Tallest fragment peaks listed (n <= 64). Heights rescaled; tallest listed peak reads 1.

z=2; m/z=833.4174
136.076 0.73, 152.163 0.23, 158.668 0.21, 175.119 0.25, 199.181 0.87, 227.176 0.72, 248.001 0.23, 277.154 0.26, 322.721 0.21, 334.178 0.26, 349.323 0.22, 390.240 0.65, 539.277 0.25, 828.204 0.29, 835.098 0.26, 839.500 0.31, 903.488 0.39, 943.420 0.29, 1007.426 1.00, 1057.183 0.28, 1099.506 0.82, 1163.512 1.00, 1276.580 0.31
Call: LIYLGVANSM[Oxidation]PDSGGR 90%
Mods: oxidation on M10 | Monoisotopic mass: 1664.8192 Da | Error: +0.6 ppm | Matched intensity: 60% | Cleavages seen: 5 of 15 | Order not shown by the fragments: G5-V6, A7-G15
What each peak is:
175.119,y1
1007.426,y10
1163.512,y12
227.176,b2
390.240,b3
943.420,y10-CH4SO
199.181,a2
277.154,internal-IY
334.178,internal-YLG
136.076,imm(Y)

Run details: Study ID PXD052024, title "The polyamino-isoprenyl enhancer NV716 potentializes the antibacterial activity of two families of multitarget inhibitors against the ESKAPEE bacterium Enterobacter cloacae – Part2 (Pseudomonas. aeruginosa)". Taxonomy: Pseudomonas aeruginosa BWHPSA046. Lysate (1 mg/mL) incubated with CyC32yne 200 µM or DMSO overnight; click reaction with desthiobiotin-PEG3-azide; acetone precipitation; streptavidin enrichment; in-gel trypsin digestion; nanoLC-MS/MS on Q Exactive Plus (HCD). The sample: strain: PAO1; material: total cell lysate; extract: streptavidin enrichment of desthiobiotin-clicked proteins. Digestion: trypsin. Data acquired on Q Exactive Plus. Fragment peaks have been charge-reduced to 1+ wherever their charge could be determined.